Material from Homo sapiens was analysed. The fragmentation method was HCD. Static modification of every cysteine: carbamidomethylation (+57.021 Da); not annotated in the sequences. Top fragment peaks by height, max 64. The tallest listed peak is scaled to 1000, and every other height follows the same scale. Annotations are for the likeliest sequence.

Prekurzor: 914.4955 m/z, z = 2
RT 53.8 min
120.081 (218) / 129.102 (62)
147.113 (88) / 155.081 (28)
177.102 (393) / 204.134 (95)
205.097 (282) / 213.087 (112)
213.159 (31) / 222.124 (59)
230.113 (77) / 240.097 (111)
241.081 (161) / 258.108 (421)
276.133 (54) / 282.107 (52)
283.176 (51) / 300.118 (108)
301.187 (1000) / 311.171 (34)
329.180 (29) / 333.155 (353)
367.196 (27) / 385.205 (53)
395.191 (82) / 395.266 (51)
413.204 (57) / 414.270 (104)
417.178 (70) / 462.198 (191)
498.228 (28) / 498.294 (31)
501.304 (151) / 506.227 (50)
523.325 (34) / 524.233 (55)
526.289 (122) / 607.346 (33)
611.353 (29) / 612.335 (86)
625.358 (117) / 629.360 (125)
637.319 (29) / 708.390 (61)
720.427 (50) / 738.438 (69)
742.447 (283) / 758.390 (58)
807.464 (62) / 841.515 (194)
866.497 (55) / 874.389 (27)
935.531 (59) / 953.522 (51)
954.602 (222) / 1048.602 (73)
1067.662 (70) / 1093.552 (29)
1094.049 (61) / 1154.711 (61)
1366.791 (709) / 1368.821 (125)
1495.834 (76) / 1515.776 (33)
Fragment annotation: y1 at 147.113; y2 at 204.134; y3 at 301.187; y4 at 414.270; y5 at 501.304; y6 at 629.360; y7 at 742.447; y8 at 841.515; y9 at 954.602; y11 at 1154.711; y13 at 1366.791; y14 at 1495.834; b2 at 205.097; b3 at 333.155; b4 at 462.198; b8 at 874.389; y1-H2O at 129.102; y3-H2O at 283.176; y6-H2O at 611.353; y6-NH3 at 612.335; a2 at 177.102; int. PG at 155.081; int. PD at 213.087; int. LV at 213.159; int. QE-CO at 230.113; int. QE-H2O at 240.097; int. QE at 258.108; int. FQ at 276.133; int. PDS-H2O at 282.107; int. PDS at 300.118; int. LQS-H2O at 311.171; int. LQS at 329.180; int. PDSI at 413.204; int. PDSIL at 526.289; int. PDSILV at 625.358; imm(F) at 120.081
Assignment: GFQEPDSILVLQSLPGK
Probability: 0.99
PTMs: none | Molecular formula: C83H134N20O26 | Explained intensity: 79% | Order not shown by the fragments: G1-F2, P5-D6, S7-I8